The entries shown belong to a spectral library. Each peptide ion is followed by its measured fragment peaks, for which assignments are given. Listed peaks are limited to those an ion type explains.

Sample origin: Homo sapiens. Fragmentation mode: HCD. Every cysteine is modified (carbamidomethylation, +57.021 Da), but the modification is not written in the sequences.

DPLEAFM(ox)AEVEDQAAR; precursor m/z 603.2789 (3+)
mz 102.056 abund 337 = imm(E)
mz 120.081 abund 192 = imm(F)
mz 175.119 abund 144 = y1
mz 183.149 abund 67 = internal-PL-CO
mz 185.092 abund 99 = a2
mz 201.087 abund 228 = internal-EA
mz 201.124 abund 83 = internal-EV-CO
mz 211.144 abund 26 = internal-PL
mz 213.087 abund 132 = b2
mz 229.119 abund 82 = internal-EV
mz 246.156 abund 132 = y2
mz 317.193 abund 114 = y3
mz 326.171 abund 90 = b3
mz 340.187 abund 80 = internal-PLE
mz 344.146 abund 22 = internal-VED
mz 348.123 abund 24 = internal-M(ox)AE
mz 411.224 abund 35 = internal-PLEA
mz 428.226 abund 35 = y4-NH3
mz 445.252 abund 279 = y4
mz 455.213 abund 131 = b4
mz 526.251 abund 174 = b5
mz 558.292 abund 25 = internal-PLEAF
mz 560.279 abund 392 = y5
mz 645.324 abund 34 = a6
mz 671.310 abund 87 = y6-H2O
mz 673.319 abund 416 = b6
mz 689.322 abund 999 = y6
mz 788.390 abund 733 = y7
mz 820.355 abund 268 = b7
mz 891.392 abund 250 = b8
mz 899.422 abund 77 = y8-H2O
mz 917.435 abund 91 = y8
mz 988.470 abund 178 = y9
mz 1020.437 abund 150 = b9
Confidence in the match: near certain

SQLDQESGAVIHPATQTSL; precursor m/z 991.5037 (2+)
mz 199.074 abund 100 = b2-NH3
mz 216.100 abund 999 = b2
mz 230.115 abund 32 = internal-TQ
mz 244.095 abund 116 = internal-DQ
mz 258.111 abund 53 = internal-QE
mz 329.185 abund 151 = b3
mz 357.180 abund 119 = internal-QLD
mz 373.139 abund 99 = internal-DQE
mz 398.206 abund 44 = internal-PATQ
mz 427.192 abund 48 = b4-NH3
mz 444.213 abund 111 = b4
mz 448.245 abund 34 = y4
mz 460.174 abund 30 = internal-DQES
mz 486.224 abund 34 = internal-LDQE
mz 554.264 abund 33 = b5-H2O
mz 572.276 abund 41 = b5
mz 620.335 abund 32 = y6
mz 683.309 abund 45 = b6-H2O
mz 684.299 abund 39 = b6-NH3
mz 699.372 abund 51 = y7-H2O
mz 701.314 abund 142 = b6
mz 717.384 abund 377 = y7
mz 788.334 abund 28 = b7
mz 836.439 abund 104 = y8-H2O
mz 854.449 abund 257 = y8
mz 882.423 abund 40 = b17²⁺
mz 967.529 abund 214 = y9
mz 1015.479 abund 63 = b10
mz 1066.602 abund 195 = y10
mz 1137.625 abund 92 = y11
mz 1194.664 abund 329 = y12
mz 1265.627 abund 147 = b12
mz 1281.692 abund 477 = y13
mz 1392.710 abund 41 = y14-H2O
mz 1410.726 abund 260 = y14
mz 1520.786 abund 51 = y15-H2O
mz 1538.815 abund 39 = y15
mz 1539.806 abund 48 = y15+i
mz 1653.834 abund 147 = y16
mz 1766.902 abund 51 = y17
Confidence in the match: near certain